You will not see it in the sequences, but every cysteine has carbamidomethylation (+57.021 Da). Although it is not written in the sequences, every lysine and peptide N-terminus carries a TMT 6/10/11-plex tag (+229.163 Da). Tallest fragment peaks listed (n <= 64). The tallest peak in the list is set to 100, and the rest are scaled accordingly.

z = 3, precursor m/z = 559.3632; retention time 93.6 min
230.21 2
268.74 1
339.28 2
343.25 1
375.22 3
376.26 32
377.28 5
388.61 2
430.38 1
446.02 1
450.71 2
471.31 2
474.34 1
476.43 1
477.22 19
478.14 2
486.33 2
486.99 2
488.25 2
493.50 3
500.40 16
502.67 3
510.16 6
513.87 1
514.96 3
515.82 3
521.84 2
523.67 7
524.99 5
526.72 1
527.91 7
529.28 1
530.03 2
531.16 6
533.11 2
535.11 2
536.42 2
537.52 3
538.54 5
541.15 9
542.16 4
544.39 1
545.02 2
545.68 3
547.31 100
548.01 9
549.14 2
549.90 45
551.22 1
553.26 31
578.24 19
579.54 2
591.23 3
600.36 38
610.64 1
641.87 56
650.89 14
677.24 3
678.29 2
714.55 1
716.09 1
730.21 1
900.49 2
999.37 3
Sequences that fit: {"IILSPFVVTTK": "99%"}
Modified residues: only the fixed ones
Calculated monoisotopic mass: 1675.0690 Da
Error: -0.7 ppm
Backbone bonds with an ion: 5 of 10
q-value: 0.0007
From protein: SH3 domain-binding protein 4 (Sh3bp4, Q921I6)
Protein positions: 633-643
Order not shown by the fragments: I1-F6
Assigned peaks: 339.28 is y4^2; 376.26 is y1; 450.71 is b6^2; 477.22 is y2; 478.14 is y2 iso1; 500.40 is b7^2; 549.90 is b8^2; 553.26 is p-H2O^3; 578.24 is y3; 600.36 is b9^2; 641.87 is b10-H2O^2; 650.89 is b10^2; 677.24 is y4; 678.29 is y4 iso1; 999.37 is b7

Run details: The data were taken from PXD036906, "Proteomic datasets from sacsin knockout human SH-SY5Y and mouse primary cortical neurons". Sample from Mus musculus. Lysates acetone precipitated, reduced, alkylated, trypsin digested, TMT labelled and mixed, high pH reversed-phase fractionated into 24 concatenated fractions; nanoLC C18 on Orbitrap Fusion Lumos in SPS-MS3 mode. Cleaved with trypsin. Fragmentation = CID. MS2 resolution: low (0.5 m/z tolerance).